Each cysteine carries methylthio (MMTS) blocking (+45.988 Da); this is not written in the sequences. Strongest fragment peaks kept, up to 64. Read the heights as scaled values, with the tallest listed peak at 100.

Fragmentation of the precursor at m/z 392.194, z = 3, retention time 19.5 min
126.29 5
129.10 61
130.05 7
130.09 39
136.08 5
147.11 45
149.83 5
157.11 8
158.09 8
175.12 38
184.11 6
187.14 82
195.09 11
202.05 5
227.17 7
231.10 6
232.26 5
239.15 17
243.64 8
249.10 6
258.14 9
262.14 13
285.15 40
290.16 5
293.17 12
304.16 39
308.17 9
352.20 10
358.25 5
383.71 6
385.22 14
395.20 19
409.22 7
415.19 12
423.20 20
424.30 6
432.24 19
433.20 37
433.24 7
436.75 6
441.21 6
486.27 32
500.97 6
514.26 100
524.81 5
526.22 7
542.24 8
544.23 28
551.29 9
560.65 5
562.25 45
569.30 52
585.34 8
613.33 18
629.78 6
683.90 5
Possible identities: {"VREEVEEER": 0.99}
PTMs: none | Chemical formula: C47H79N15O20 | Calculated mass: 1173.5626 Da | Backbone bonds with an ion: 6 of 8 | Precursor neutral mass: 1173.560 Da
Annotated peaks:
m/z 157.11: y1-H2O
m/z 158.09: y1-NH3
m/z 175.12: y1
m/z 184.11: b3-H2O(2+)
m/z 239.15: b2-NH3
m/z 304.16: y2
m/z 385.22: b3
m/z 415.19: y3-H2O
m/z 433.20: y3
m/z 486.27: a4
m/z 514.26: b4
m/z 544.23: y4-H2O
m/z 562.25: y4
m/z 585.34: a5
m/z 613.33: b5

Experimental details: Origin (species): Marchantia polymorpha. Cleavage enzyme: trypsin. Instrument: Orbitrap Exploris 480; fragmentation: HCD.